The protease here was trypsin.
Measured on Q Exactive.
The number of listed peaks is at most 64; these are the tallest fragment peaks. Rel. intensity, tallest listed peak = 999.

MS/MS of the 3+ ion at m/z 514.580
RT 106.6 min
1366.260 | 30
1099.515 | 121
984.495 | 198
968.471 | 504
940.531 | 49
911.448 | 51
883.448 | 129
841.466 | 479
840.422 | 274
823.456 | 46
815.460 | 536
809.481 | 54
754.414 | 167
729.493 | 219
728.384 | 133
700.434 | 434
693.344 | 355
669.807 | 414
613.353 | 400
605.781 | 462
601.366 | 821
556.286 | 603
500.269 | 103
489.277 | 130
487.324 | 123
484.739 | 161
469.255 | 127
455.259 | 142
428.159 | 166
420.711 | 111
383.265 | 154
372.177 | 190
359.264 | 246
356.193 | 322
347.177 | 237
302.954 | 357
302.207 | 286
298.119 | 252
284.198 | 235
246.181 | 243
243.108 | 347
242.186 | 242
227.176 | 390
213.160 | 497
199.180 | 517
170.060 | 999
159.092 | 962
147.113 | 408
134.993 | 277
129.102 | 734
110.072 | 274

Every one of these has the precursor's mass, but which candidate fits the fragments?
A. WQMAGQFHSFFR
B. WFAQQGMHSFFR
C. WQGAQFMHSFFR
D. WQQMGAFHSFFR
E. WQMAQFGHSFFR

D (WQQMGAFHSFFR).

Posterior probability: 90%
Marked peaks: y3 +FFR = 469.255; y4 +S = 556.286; y5 +H = 693.344; y5(2+) = 347.177; y6 +F = 840.422; y6(2+) = 420.711; y7 +A = 911.448; y8 +G = 968.471; y8(2+) = 484.739; y9 +M = 1099.515; y10-17(2+) = 605.781; y11-17(2+) = 669.807; b2-17 = 298.119; H immonium = 110.072; W immonium = 159.092
Apparently also in the isolation window: LKIEELDVNQLVK, 3+, precursor 514.30. Ions: y1 = 147.113; b2 = 242.186; y2 = 246.181; y3 = 359.264; y4 = 487.324; y5 = 601.366; b5 = 613.353; y6 = 700.434; y7 = 815.460; b7 = 841.466; b8 = 940.531